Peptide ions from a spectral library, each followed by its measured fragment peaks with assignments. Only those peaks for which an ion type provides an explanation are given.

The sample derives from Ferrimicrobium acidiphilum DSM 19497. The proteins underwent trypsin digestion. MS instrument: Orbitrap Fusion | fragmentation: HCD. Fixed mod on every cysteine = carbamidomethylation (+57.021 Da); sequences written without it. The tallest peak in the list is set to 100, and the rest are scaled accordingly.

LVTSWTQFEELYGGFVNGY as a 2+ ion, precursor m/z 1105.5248
(172.071 33) int(NG)
(214.119 27) int(VN)
(239.103 39) y2
(335.135 45) y3-18
(336.120 44) y3-17
(353.147 100) y3
(361.189 41) int(FVN)
(434.202 24) y4-18
(435.191 41) y4-17
(569.306 27) b5-18
(670.357 22) b6-18
(696.305 55) y7-17
(713.331 45) y7
(798.416 31) b7-18
(816.427 33) b7
(876.391 71) y8
(989.477 32) y9
(1092.530 22) b9
(1203.581 39) b10-18
(1221.581 70) b10
(1316.664 34) b11-18
(1317.641 31) b11-17
(1334.666 74) b11
(1480.709 26) b12-17
(1497.740 35) b12
(1611.763 23) b14
Certainty: near certain, 99%

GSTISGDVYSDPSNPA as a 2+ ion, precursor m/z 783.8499
(187.108 100) y2
(228.098 11) b3-18
(246.109 3) b3
(281.126 7) int(PSN-18)
(284.124 4) y3-17
(299.136 15) int(PSN)
(301.152 7) y3
(341.182 5) b4-18
(359.194 4) b4
(414.162 5) int(DPSN)
(428.215 4) b5-18
(446.232 3) b5
(467.229 4) y5-18
(485.238 24) y5
(582.255 3) y6-18
(600.265 8) y6
(670.276 6) y7-17
(687.296 4) y7
(699.334 10) b8-18
(717.346 7) b8
(850.365 6) y8
(862.396 5) b9-18
(880.409 4) b9
(949.431 3) y9
(1064.464 4) y10
(1082.465 7) b11
(1266.556 3) b13
(1380.602 7) b14
Certainty: near certain, 99%